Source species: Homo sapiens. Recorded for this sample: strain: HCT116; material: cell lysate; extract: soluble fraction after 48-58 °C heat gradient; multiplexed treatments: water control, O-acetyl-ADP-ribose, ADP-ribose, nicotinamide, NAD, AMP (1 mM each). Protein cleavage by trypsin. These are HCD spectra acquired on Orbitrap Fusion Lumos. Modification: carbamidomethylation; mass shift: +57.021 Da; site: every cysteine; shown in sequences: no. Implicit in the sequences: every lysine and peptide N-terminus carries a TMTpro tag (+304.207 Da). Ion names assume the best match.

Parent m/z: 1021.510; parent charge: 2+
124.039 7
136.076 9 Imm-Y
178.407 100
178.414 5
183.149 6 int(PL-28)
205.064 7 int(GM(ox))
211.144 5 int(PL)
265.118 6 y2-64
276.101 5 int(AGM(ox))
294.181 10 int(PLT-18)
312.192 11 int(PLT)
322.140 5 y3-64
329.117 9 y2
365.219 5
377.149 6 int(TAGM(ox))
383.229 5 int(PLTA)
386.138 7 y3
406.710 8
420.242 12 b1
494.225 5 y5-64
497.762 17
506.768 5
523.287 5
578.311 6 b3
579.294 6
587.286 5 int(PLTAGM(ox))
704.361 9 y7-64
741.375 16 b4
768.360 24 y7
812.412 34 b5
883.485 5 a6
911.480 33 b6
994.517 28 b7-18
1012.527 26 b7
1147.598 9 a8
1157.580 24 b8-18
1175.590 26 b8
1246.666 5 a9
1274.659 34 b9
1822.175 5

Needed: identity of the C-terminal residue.
The residue is tyrosine (Y).

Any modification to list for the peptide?
Yes, it is modified: oxidation on M15.

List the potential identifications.
DGTYAVTYVPLTAGM(ox)Y
Certainty: firm

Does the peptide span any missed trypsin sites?
There are none.

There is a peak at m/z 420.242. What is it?
m/z 420.242: b1, the first residue (D), charge 1+.